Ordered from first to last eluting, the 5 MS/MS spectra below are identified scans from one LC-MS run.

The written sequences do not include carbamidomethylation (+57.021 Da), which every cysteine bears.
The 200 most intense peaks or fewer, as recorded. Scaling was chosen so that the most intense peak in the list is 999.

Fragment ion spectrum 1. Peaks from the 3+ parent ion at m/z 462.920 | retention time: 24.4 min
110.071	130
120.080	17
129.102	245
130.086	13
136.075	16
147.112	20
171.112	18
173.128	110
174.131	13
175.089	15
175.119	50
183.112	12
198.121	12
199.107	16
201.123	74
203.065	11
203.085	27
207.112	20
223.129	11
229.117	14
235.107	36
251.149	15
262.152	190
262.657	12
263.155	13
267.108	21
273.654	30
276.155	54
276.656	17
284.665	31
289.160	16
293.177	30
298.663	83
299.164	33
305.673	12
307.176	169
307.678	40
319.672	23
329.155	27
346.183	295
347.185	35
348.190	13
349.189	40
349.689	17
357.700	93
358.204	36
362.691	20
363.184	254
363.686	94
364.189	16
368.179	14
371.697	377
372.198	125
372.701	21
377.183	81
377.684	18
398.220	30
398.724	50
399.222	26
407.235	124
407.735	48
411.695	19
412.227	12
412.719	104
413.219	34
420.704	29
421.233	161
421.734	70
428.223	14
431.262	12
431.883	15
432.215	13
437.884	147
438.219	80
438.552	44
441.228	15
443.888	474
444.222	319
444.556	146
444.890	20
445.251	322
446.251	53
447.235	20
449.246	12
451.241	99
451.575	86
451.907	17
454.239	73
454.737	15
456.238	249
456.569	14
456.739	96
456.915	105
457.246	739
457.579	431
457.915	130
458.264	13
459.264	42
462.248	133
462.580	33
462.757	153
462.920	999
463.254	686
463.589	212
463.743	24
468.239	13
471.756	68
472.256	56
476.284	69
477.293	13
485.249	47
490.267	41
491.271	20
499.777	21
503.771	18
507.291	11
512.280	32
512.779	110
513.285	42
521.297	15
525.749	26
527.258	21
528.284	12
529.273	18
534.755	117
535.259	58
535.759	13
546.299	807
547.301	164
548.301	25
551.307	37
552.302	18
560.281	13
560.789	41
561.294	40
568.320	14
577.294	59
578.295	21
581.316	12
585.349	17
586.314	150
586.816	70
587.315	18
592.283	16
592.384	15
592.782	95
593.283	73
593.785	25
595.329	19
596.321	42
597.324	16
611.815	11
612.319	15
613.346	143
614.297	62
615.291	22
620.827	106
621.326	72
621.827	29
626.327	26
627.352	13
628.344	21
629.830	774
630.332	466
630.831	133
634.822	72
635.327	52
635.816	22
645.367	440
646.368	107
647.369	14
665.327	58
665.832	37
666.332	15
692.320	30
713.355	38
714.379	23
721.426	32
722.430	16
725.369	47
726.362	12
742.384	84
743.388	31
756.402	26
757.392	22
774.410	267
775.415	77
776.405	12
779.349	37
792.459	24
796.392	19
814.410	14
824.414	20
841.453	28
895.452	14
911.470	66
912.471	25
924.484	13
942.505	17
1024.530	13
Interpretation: KSFLHEVTVGNR (almost certain)
Explained intensity: 70%
Precursor neutral mass: 1385.738 Da
Ions assigned: imm. H 110.07 | imm. F 120.08 | internal-VT-CO 173.13 | internal-VT-CO isotope 174.13 | y(1)+ 175.12 | internal-VT-H2O 183.11 | b(2)-H2O+ 198.12 | b(2)-NH3+ 199.11 | internal-VT 201.12 | internal-SF-CO 207.11 | y(4)++ 223.13 | internal-EV 229.12 | internal-SF 235.11 | internal-LH 251.15 | internal-HE 267.11 | y(5)++ 273.65 | y(2)+ 289.16 | b(5)-NH3++ 298.66 | b(5)-NH3++ isotope 299.16 | b(5)++ 307.18 | b(5)++ isotope 307.68 | y(3)-NH3+ 329.16 | y(3)+ 346.18 | y(3)+ isotope 347.19 | internal-SFL 348.19 | b(6)-H2O++ 362.69 | b(6)-NH3++ 363.18 | b(6)-NH3++ isotope 363.69 | b(6)-NH3++ 2nd isotope 364.19 | b(6)++ 371.70 | b(6)++ isotope 372.20 | b(6)++ 2nd isotope 372.70 | internal-FLH 398.22 | b(7)-H2O++ 412.23 | b(7)-NH3++ 412.72 | b(7)-NH3++ isotope 413.22 | b(7)++ 421.23 | b(7)++ isotope 421.73 | y(4)-NH3+ 428.22 | y(4)+ 445.25 | y(4)+ isotope 446.25 | y(8)-H2O++ 447.24 | y(8)++ 456.24 | y(8)++ isotope 456.74 | precursor-H2O+++ 456.92 | precursor-NH3+++ 457.25 | precursor-NH3+++ isotope 457.58 | precursor-NH3+++ 2nd isotope 457.92 | b(4)-NH3+ 459.26 | precursor+++ 462.92 | precursor+++ isotope 463.25 | precursor+++ 2nd isotope 463.59 | b(8)++ 471.76 | b(8)++ isotope 472.26 | b(4)+ 476.28 | internal-SFLH 485.25 | y(9)-H2O++ 503.77 | b(9)-H2O++ 512.28 | y(9)++ 512.78 | y(9)++ isotope 513.29 | internal-FLHE 527.26 | y(5)-H2O+ 528.28 | y(5)-NH3+ 529.27 | y(5)+ 546.30 | y(5)+ isotope 547.30 | y(5)+ 2nd isotope 548.30 | a(5)+ 585.35 | y(10)++ 586.31 | y(10)++ isotope 586.82 | y(10)++ 2nd isotope 587.32 | b(5)-H2O+ 595.33 | b(5)-NH3+ 596.32 | b(5)-NH3+ isotope 597.32 | b(5)+ 613.35 | y(11)-H2O++ 620.83 | y(11)-H2O++ isotope 621.33 | y(11)-H2O++ 2nd isotope 621.83 | y(6)-H2O+ 627.35 | y(6)-NH3+ 628.34 | y(11)++ 629.83 | y(11)++ isotope 630.33 | y(11)++ 2nd isotope 630.83 | y(6)+ 645.37 | y(6)+ isotope 646.37 | y(6)+ 2nd isotope 647.37 | b(6)+ 742.38 | b(6)+ isotope 743.39 | y(7)-H2O+ 756.40 | y(7)+ 774.41 | y(7)+ isotope 775.42 | b(7)+ 841.45 | y(8)+ 911.47 | y(8)+ isotope 912.47 | b(8)+ 942.51

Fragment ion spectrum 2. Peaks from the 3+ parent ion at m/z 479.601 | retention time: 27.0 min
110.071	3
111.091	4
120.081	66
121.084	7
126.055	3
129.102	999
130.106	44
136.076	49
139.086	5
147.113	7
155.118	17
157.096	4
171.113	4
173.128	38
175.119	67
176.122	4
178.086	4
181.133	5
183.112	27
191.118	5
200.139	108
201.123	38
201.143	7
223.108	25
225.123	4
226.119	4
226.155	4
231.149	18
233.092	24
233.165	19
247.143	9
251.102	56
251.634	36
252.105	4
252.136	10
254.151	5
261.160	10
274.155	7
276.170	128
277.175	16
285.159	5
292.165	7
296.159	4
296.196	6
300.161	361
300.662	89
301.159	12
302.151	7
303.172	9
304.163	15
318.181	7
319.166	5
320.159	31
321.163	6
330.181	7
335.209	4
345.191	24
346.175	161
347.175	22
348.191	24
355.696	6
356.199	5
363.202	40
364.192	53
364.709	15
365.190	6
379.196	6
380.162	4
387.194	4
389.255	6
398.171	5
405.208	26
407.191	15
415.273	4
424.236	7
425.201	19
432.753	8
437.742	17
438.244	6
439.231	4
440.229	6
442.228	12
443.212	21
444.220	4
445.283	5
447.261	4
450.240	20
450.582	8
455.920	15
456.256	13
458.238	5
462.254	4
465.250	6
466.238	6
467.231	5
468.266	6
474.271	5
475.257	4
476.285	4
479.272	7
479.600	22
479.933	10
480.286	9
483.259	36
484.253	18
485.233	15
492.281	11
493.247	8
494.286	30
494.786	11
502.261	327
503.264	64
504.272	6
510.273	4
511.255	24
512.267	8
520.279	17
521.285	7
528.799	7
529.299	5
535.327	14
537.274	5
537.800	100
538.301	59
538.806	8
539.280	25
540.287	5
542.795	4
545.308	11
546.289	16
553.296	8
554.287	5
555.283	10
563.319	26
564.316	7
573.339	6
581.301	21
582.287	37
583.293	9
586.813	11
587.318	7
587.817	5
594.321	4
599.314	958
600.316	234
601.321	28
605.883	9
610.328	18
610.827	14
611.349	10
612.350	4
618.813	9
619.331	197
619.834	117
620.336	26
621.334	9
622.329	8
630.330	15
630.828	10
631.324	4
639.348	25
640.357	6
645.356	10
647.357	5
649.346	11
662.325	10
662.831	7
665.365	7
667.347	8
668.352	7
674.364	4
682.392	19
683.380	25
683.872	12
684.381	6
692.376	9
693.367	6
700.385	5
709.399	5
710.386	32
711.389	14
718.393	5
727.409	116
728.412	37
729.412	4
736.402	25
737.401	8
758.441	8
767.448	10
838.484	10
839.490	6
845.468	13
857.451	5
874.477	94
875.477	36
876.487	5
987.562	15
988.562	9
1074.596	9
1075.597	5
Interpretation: AKYSLFKPPTER (almost certain)
Explained intensity: 70%
Precursor neutral mass: 1435.781 Da
Ions assigned: imm. F 120.08 | imm. F isotope 121.08 | imm. Y 136.08 | internal-SL-CO 173.13 | y(1)+ 175.12 | y(1)+ isotope 176.12 | b(2)-NH3+ 183.11 | b(2)+ 200.14 | internal-SL 201.12 | b(2)+ isotope 201.14 | internal-YS-CO 223.11 | internal-KP 226.16 | internal-YS-H2O 233.09 | internal-LF-CO 233.17 | internal-YS 251.10 | y(4)++ 251.63 | internal-YS isotope 252.11 | y(4)++ isotope 252.14 | internal-LF 261.16 | internal-FK 276.17 | internal-FK isotope 277.18 | internal-KY 292.17 | internal-PPT 296.16 | y(5)++ 300.16 | y(5)++ isotope 300.66 | y(2)+ 304.16 | internal-SLF-H2O 330.18 | a(3)+ 335.21 | b(3)-H2O+ 345.19 | b(3)-NH3+ 346.18 | b(3)-NH3+ isotope 347.18 | internal-SLF 348.19 | b(6)++ 355.70 | b(6)++ isotope 356.20 | b(3)+ 363.20 | internal-KYS 379.20 | y(3)-H2O+ 387.19 | internal-LFK 389.26 | y(3)+ 405.21 | internal-PPTE 425.20 | y(7)++ 437.74 | y(7)++ isotope 438.24 | y(11)+++ 455.92 | y(11)+++ isotope 456.26 | b(8)++ 468.27 | internal-SLFK 476.29 | precursor+++ 479.60 | precursor+++ isotope 479.93 | y(4)-H2O+ 484.25 | y(4)-NH3+ 485.23 | internal-KYSL 492.28 | y(8)++ 494.29 | y(8)++ isotope 494.79 | y(4)+ 502.26 | y(4)+ isotope 503.26 | internal-YSLF 511.26 | y(9)-H2O++ 528.80 | y(9)-H2O++ isotope 529.30 | a(5)+ 535.33 | y(9)++ 537.80 | y(9)++ isotope 538.30 | y(9)++ 2nd isotope 538.81 | b(5)-H2O+ 545.31 | b(5)-NH3+ 546.29 | b(5)+ 563.32 | y(5)-H2O+ 581.30 | y(5)-NH3+ 582.29 | y(5)-NH3+ isotope 583.29 | y(5)+ 599.31 | y(5)+ isotope 600.32 | y(5)+ 2nd isotope 601.32 | y(10)-H2O++ 610.33 | y(10)-H2O++ isotope 610.83 | y(10)++ 619.33 | y(10)++ isotope 619.83 | y(10)++ 2nd isotope 620.34 | a(6)+ 682.39 | y(11)++ 683.38 | b(6)-H2O+ 692.38 | y(6)-H2O+ 709.40 | b(6)+ 710.39 | b(6)+ isotope 711.39 | y(6)+ 727.41 | y(6)+ isotope 728.41 | y(6)+ 2nd isotope 729.41 | b(7)+ 838.48 | b(7)+ isotope 839.49 | y(7)-NH3+ 857.45 | y(7)+ 874.48 | y(7)+ isotope 875.48 | y(7)+ 2nd isotope 876.49 | y(8)+ 987.56 | y(8)+ isotope 988.56 | y(9)+ 1074.60 | y(9)+ isotope 1075.60

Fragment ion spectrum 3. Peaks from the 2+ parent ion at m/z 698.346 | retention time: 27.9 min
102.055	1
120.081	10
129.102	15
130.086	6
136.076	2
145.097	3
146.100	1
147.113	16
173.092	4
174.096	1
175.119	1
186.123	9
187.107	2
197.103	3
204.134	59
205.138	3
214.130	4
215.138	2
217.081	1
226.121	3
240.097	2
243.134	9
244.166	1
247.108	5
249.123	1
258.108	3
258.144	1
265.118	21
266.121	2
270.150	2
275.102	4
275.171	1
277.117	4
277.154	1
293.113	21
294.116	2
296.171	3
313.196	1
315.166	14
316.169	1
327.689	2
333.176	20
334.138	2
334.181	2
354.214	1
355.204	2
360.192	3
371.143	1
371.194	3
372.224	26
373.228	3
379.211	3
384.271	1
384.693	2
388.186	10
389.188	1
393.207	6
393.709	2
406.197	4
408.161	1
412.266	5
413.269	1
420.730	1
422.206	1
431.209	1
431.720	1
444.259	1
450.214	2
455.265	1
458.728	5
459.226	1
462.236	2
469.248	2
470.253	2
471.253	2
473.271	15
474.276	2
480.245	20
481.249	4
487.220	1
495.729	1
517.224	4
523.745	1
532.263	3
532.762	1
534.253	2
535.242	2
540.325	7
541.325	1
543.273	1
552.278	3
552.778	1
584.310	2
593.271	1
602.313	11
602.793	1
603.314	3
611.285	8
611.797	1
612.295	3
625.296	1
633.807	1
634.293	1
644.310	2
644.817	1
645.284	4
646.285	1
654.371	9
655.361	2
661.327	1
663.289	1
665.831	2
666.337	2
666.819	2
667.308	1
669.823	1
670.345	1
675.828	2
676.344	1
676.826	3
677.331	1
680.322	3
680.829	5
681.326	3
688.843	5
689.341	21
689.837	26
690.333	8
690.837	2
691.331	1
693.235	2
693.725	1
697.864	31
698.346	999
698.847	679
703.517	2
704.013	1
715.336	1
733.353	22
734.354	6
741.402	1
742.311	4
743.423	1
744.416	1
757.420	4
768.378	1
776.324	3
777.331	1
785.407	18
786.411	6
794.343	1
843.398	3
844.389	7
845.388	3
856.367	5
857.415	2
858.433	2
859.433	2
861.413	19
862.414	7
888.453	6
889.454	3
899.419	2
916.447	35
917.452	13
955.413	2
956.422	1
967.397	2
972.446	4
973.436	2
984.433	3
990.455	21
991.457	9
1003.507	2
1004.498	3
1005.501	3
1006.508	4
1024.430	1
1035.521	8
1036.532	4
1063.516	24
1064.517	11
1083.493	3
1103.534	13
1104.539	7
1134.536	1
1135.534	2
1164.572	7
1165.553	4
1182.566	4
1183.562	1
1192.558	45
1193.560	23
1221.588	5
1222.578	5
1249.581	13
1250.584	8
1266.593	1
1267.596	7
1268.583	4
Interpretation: GRVVQNMMFEGK (almost certain)
Explained intensity: 82%
Precursor neutral mass: 1394.677 Da
Ions assigned: imm. E 102.06 | imm. F 120.08 | y(1)-H2O+ 129.10 | y(1)-NH3+ 130.09 | y(1)+ 147.11 | y(2)-H2O+ 186.12 | y(2)-NH3+ 187.11 | b(2)-NH3+ 197.10 | y(2)+ 204.13 | y(2)+ isotope 205.14 | b(2)+ 214.13 | internal-FE-CO 249.12 | internal-FE 277.12 | b(3)-NH3+ 296.17 | b(3)+ 313.20 | y(3)-H2O+ 315.17 | y(3)-H2O+ isotope 316.17 | b(6)++ 327.69 | y(3)+ 333.18 | internal-FEG 334.14 | y(3)+ isotope 334.18 | a(4)+ 384.27 | b(7)-NH3++ 384.69 | b(7)++ 393.21 | b(7)++ isotope 393.71 | internal-MFE 408.16 | b(4)+ 412.27 | b(4)+ isotope 413.27 | b(8)-NH3++ 450.21 | b(8)++ 458.73 | b(8)++ isotope 459.23 | y(4)-H2O+ 462.24 | y(4)+ 480.25 | y(4)+ isotope 481.25 | b(9)-NH3++ 523.75 | b(9)++ 532.26 | b(9)++ isotope 532.76 | b(5)+ 540.33 | b(5)+ isotope 541.33 | y(5)-H2O+ 593.27 | y(5)+ 611.29 | b(11)++ 625.30 | b(6)+ 654.37 | y(11)-NH3++ 661.33 | precursor-H2O++ 689.34 | precursor-NH3++ 689.84 | precursor-NH3++ isotope 690.33 | precursor-NH3++ 2nd isotope 690.84 | precursor++ 698.35 | precursor++ isotope 698.85 | b(7)-NH3+ 768.38 | b(7)+ 785.41 | b(7)+ isotope 786.41 | y(7)+ 856.37 | a(8)+ 888.45 | a(8)+ isotope 889.45 | b(8)-NH3+ 899.42 | b(8)+ 916.45 | b(8)+ isotope 917.45 | y(8)-NH3+ 967.40 | y(8)+ 984.43 | a(9)+ 1035.52 | a(9)+ isotope 1036.53 | b(9)+ 1063.52 | b(9)+ isotope 1064.52 | y(9)+ 1083.49 | y(10)+ 1182.57 | y(10)+ isotope 1183.56 | b(10)+ 1192.56 | b(10)+ isotope 1193.56 | a(11)+ 1221.59 | b(11)+ 1249.58 | b(11)+ isotope 1250.58

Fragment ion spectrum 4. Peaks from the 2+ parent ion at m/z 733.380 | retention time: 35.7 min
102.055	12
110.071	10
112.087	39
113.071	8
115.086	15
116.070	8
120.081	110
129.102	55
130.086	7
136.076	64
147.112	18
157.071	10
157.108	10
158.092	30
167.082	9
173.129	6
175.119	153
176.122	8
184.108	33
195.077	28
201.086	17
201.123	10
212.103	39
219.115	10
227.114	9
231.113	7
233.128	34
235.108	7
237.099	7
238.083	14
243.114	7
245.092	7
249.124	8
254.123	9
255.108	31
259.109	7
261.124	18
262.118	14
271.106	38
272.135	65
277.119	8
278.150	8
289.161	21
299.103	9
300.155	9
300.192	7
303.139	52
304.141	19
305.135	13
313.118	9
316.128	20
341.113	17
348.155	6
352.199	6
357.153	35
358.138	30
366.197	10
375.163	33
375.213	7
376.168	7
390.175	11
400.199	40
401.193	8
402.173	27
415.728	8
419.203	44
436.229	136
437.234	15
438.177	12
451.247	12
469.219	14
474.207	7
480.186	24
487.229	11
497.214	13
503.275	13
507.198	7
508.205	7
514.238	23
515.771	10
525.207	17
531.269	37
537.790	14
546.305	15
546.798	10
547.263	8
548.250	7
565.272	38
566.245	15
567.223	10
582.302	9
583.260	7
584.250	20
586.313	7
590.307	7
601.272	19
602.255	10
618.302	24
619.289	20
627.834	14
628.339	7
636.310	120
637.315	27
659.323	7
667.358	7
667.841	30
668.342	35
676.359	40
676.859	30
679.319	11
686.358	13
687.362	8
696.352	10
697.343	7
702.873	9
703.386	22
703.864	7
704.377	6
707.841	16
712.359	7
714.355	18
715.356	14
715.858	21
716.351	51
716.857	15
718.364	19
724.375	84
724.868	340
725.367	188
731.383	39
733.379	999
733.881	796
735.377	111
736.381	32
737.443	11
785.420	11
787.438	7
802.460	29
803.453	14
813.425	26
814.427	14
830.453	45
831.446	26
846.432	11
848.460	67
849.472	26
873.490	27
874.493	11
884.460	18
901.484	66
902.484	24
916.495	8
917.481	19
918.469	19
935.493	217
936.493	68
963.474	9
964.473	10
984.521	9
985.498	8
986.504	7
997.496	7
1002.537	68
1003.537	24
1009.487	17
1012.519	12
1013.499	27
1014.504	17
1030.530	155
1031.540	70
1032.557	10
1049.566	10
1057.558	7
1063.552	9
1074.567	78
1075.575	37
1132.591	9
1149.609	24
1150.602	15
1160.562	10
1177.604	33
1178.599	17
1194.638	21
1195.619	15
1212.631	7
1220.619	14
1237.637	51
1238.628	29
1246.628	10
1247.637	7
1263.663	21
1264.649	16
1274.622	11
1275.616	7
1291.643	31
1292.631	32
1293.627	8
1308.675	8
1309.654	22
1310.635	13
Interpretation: NPYRSLVAEFNR (almost certain)
Explained intensity: 81%
Precursor neutral mass: 1464.745 Da
Ions assigned: imm. E 102.06 | imm. R-NH3 112.09 | imm. F 120.08 | imm. Y 136.08 | y(1)-H2O+ 157.11 | y(1)-NH3+ 158.09 | internal-SL-CO 173.13 | y(1)+ 175.12 | y(1)+ isotope 176.12 | a(2)+ 184.11 | b(2)-NH3+ 195.08 | internal-AE 201.09 | internal-SL 201.12 | b(2)+ 212.10 | internal-PY-CO 233.13 | internal-EF-CO 249.12 | internal-EF-H2O 259.11 | internal-PY 261.12 | internal-FN 262.12 | y(2)-NH3+ 272.14 | internal-EF 277.12 | y(2)+ 289.16 | internal-VAE 300.16 | internal-SLV 300.19 | internal-AEF 348.16 | b(3)-H2O+ 357.15 | b(3)-NH3+ 358.14 | b(6)++ 366.20 | b(3)+ 375.16 | b(3)+ isotope 376.17 | b(7)++ 415.73 | y(3)-NH3+ 419.20 | y(3)+ 436.23 | y(3)+ isotope 437.23 | b(8)++ 451.25 | a(4)+ 503.28 | b(4)-NH3+ 514.24 | b(9)++ 515.77 | b(4)+ 531.27 | y(9)-NH3++ 537.79 | y(9)++ 546.31 | y(4)-H2O+ 547.26 | y(4)-NH3+ 548.25 | y(4)+ 565.27 | a(5)+ 590.31 | b(5)-NH3+ 601.27 | b(5)+ 618.30 | y(5)-NH3+ 619.29 | y(10)++ 627.83 | y(10)++ isotope 628.34 | y(5)+ 636.31 | y(5)+ isotope 637.32 | y(11)-H2O++ 667.36 | y(11)-NH3++ 667.84 | y(11)-NH3++ isotope 668.34 | y(11)++ 676.36 | y(11)++ isotope 676.86 | a(6)+ 703.39 | b(6)-NH3+ 714.36 | b(6)-NH3+ isotope 715.36 | precursor-H2O++ 724.38 | precursor-NH3++ 724.87 | precursor-NH3++ isotope 725.37 | b(6)+ 731.38 | precursor++ 733.38 | precursor++ isotope 733.88 | y(6)+ 735.38 | y(6)+ isotope 736.38 | a(7)+ 802.46 | b(7)-NH3+ 813.43 | b(7)-NH3+ isotope 814.43 | b(7)+ 830.45 | y(7)-NH3+ 831.45 | y(7)+ 848.46 | a(8)+ 873.49 | a(8)+ isotope 874.49 | b(8)-NH3+ 884.46 | b(8)+ 901.48 | b(8)+ isotope 902.48 | y(8)-H2O+ 917.48 | y(8)-NH3+ 918.47 | y(8)+ 935.49 | y(8)+ isotope 936.49 | a(9)+ 1002.54 | a(9)+ isotope 1003.54 | b(9)-H2O+ 1012.52 | b(9)-NH3+ 1013.50 | b(9)-NH3+ isotope 1014.50 | b(9)+ 1030.53 | b(9)+ isotope 1031.54 | y(9)-NH3+ 1074.57 | y(9)-NH3+ isotope 1075.58 | a(10)+ 1149.61 | a(10)+ isotope 1150.60 | b(10)-NH3+ 1160.56 | b(10)+ 1177.60 | b(10)+ isotope 1178.60 | y(10)-NH3+ 1237.64 | b(11)-NH3+ 1274.62 | b(11)-NH3+ isotope 1275.62 | b(11)+ 1291.64

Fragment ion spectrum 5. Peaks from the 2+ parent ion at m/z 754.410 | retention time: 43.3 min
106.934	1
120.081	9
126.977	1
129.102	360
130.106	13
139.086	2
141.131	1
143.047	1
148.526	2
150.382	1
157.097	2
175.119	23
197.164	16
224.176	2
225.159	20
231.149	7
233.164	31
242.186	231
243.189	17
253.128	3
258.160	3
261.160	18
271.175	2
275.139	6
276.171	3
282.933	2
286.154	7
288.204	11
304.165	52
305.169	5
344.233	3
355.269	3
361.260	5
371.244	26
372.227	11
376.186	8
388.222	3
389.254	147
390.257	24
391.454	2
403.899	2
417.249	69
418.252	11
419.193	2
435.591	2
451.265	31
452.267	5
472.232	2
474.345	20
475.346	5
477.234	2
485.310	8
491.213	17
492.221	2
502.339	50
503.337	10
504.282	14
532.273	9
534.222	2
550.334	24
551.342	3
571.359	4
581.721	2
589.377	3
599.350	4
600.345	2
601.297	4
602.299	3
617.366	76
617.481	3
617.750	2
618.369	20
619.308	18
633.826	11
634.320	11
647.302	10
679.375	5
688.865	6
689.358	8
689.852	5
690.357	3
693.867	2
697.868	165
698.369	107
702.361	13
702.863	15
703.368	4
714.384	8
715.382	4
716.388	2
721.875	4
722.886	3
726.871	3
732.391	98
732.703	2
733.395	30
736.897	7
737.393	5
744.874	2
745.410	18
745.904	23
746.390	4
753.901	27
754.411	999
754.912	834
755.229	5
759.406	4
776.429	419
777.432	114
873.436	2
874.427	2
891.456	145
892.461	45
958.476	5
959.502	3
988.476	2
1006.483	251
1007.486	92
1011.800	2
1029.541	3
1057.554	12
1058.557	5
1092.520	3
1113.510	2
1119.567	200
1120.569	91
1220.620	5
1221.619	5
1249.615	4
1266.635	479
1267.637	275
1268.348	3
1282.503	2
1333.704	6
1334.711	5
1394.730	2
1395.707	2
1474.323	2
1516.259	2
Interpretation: LKFIDDPEVYLR (almost certain)
Explained intensity: 87%
Precursor neutral mass: 1506.805 Da
Ions assigned: imm. F 120.08 | y(1)+ 175.12 | b(2)-H2O+ 224.18 | b(2)-NH3+ 225.16 | internal-FI-CO 233.16 | b(2)+ 242.19 | b(2)+ isotope 243.19 | internal-FI 261.16 | y(2)-NH3+ 271.18 | internal-KF 276.17 | y(2)+ 288.20 | a(3)+ 361.26 | b(3)-H2O+ 371.24 | b(3)-NH3+ 372.23 | internal-FID 376.19 | b(3)+ 389.25 | b(3)+ isotope 390.26 | y(3)+ 451.27 | y(3)+ isotope 452.27 | a(4)+ 474.35 | a(4)+ isotope 475.35 | b(4)-NH3+ 485.31 | internal-FIDD 491.21 | internal-FIDD isotope 492.22 | b(4)+ 502.34 | b(4)+ isotope 503.34 | internal-KFID 504.28 | y(4)+ 550.33 | y(4)+ isotope 551.34 | b(5)-H2O+ 599.35 | b(5)+ 617.37 | b(5)+ isotope 618.37 | y(10)++ 633.83 | y(5)+ 679.38 | y(11)-H2O++ 688.87 | y(11)-NH3++ 689.36 | y(11)++ 697.87 | y(11)++ isotope 698.37 | b(6)-H2O+ 714.38 | b(6)-H2O+ isotope 715.38 | b(6)-H2O+ 2nd isotope 716.39 | b(6)+ 732.39 | b(6)+ isotope 733.40 | precursor-H2O++ 745.41 | precursor-NH3++ 745.90 | precursor++ 754.41 | precursor++ isotope 754.91 | y(6)-NH3+ 759.41 | y(6)+ 776.43 | y(6)+ isotope 777.43 | y(7)-NH3+ 874.43 | y(7)+ 891.46 | y(7)+ isotope 892.46 | y(8)-H2O+ 988.48 | y(8)+ 1006.48 | y(8)+ isotope 1007.49 | b(9)+ 1057.55 | b(9)+ isotope 1058.56 | y(9)+ 1119.57 | y(9)+ isotope 1120.57 | b(10)+ 1220.62 | b(10)+ isotope 1221.62 | y(10)-NH3+ 1249.62 | y(10)+ 1266.64 | y(10)+ isotope 1267.64 | b(11)+ 1333.70 | b(11)+ isotope 1334.71 | y(11)+ 1394.73

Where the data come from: Sample details: run type: standard. Fragment ions were generated by HCD. Sample: chemically synthesised peptides.